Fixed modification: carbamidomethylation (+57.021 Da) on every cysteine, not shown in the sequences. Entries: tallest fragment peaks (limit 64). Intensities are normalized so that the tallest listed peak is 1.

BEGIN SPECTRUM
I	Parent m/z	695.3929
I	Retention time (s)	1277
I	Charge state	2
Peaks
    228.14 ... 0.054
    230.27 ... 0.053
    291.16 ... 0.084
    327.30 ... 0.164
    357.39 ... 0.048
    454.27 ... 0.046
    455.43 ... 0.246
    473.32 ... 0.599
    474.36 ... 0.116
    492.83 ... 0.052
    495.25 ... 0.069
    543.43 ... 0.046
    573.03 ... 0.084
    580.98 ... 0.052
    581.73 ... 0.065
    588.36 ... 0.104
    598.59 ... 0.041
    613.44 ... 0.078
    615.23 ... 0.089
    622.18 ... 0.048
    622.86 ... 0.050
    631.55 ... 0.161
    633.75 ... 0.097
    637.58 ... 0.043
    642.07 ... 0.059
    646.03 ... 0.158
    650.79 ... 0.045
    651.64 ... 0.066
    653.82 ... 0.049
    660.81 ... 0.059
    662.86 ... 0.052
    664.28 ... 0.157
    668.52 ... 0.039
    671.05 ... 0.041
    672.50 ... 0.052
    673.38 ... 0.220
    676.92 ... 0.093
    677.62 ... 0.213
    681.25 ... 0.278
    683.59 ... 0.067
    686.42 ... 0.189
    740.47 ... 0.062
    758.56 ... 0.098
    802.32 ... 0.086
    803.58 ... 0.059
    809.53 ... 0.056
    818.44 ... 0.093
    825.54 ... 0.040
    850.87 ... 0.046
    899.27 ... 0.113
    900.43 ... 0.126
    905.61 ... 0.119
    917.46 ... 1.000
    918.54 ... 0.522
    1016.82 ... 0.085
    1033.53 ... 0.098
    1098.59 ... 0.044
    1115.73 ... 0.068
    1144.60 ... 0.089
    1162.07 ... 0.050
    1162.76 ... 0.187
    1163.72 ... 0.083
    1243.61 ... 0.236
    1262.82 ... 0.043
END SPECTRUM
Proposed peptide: VKEQFGLDPTKK (0.99)
Molecular formula: C63H104N16O19 | Precursor mass error: +3.5 ppm | Explained intensity: 60% | Cleavages seen: 9 of 11 | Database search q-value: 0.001 | Precursor neutral mass: 1388.771 Da | Order not fixed by the main ion series: G6-L7, P9-T10
Interpreted peaks: b8 917.46; y4 473.32; b8+i 918.54; y4-18 455.43; b11 1243.61; parent-18^2 686.42; y10 1162.76; y11^2 646.03; b8-17 900.43; y8 905.61; y4+i 474.36; y5 588.36; y9 1033.53; y7 758.56; b5-17 615.23; y10-18 1144.60; b7 802.32; y10-18^2 573.03; y10+i 1163.72; b10 1115.73; y10^2 581.73; y7-18 740.47; b2 228.14; b6-17 672.50; b3 357.39; b10-17 1098.59

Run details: The sample was obtained from Trypanosoma brucei. Experimental condition: material: cell lysate; treatment: affinity pull-down with TbUMSBP2 bait; extract: high-salt eluate, SDS-PAGE gel band, tryptic digest. The protease used was trypsin. The peptide ions were fragmented by CID; the mass spectrometer was LTQ Orbitrap. Fragment masses are of low resolution, good to about 0.5 m/z.